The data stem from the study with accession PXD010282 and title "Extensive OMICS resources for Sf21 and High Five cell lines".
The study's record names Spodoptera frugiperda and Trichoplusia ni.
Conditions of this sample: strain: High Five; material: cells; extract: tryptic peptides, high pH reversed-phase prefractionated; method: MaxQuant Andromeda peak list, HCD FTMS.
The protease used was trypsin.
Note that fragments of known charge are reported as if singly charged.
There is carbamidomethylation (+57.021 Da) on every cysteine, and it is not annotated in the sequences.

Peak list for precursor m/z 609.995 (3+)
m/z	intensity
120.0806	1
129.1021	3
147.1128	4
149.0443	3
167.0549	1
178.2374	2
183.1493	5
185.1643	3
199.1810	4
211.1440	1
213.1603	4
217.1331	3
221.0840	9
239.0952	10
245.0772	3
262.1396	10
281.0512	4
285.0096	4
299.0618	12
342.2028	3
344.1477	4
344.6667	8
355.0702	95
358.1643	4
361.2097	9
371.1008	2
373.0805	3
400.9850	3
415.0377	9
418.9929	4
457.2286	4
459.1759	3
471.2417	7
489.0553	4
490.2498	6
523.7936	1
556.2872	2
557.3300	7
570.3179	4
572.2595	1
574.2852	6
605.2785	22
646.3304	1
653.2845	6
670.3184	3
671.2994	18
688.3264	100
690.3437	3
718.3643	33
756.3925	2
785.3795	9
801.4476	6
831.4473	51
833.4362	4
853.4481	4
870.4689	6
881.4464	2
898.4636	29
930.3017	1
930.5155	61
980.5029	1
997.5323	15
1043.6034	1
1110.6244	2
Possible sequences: {"KTNTENPLVLIDEVDK": 0.99}
PTMs: none; Molecular formula: C79H134N20O29; Calculated mass: 1826.9626 Da; Intensity explained: 67%; Bond coverage: 11 of 15; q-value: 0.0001; Species: Trichoplusia ni; Observed mass: 1826.963 Da
Fragment annotation: 147.1128: y1, 262.1396: y2, 361.2097: y3, 490.2498: y4, 605.2785: y5, 718.3643: y6, 831.4473: y7, 930.5155: y8, 1043.6034: y9, 574.2852: b5, 688.3264: b6, 344.6667: b6++, 785.3795: b7, 898.4636: b8, 997.5323: b9, 1110.6244: b10, 129.1021: y1-H2O, 670.3184: b6-H2O, 671.2994: b6-NH3, 980.5029: b9-NH3, 870.4689: a8, 183.1493: internal PL-CO, 185.1643: internal LV-CO, 211.1440: internal PL, 213.1603: internal LV, 245.0772: internal DE, 342.2028: internal LID, 344.1477: internal DEV, 358.1643: internal IDE, 457.2286: internal IDEV, 459.1759: internal DEVD, 471.2417: internal LIDE